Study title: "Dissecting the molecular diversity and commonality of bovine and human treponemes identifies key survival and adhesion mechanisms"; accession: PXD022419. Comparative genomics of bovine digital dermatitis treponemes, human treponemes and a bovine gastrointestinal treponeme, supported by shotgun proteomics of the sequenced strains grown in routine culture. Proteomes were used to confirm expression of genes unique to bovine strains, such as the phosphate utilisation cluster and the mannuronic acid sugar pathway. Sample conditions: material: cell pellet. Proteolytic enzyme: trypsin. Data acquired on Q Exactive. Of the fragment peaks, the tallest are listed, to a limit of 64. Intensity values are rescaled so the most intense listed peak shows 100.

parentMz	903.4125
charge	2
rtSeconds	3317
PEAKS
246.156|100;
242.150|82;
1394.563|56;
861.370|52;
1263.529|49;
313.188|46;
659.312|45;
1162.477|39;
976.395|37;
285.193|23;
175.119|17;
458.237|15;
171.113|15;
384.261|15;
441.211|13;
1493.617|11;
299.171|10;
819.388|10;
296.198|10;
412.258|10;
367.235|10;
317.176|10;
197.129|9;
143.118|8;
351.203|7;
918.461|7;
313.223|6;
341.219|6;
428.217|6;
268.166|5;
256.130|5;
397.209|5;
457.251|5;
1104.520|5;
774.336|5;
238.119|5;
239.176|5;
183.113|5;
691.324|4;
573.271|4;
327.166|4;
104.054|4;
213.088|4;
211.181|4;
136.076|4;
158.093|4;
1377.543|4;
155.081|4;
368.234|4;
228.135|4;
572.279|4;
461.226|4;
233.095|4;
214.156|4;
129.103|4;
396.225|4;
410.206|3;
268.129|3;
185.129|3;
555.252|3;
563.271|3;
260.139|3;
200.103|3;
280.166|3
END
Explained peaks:
* 175.12 = y1
* 246.16 = y2
* 458.24 = y4
* 572.28 = y5
* 659.31 = y6
* 774.34 = y7
* 861.37 = y8
* 976.40 = y9
* 1162.48 = y10
* 1263.53 = y11
* 1394.56 = y12
* 242.15 = b3
* 313.19 = b4
* 412.26 = b5
* 158.09 = y1-NH3
* 441.21 = y4-NH3
* 555.25 = y5-NH3
* 1377.54 = y12-NH3
* 214.16 = a3
* 285.19 = a4
* 384.26 = a5
* 143.12 = int. GL-CO
* 171.11 = int. GL
* 185.13 = int. LA
* 213.09 = int. PD
* 233.10 = int. MT
* 341.22 = int. GLAV
* 104.05 = imm. M
Putative peptide: AGLAVMTWDSDSNPDAR
Probability correct: 99%
Mods: none; Formula: C75H116N22O28S; Mass error: +3.0 ppm; Share of listed intensity explained: 77%; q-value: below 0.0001; Measured neutral mass: 1804.810 Da; Order not fixed by the main ion series: A1-L3, P14-D15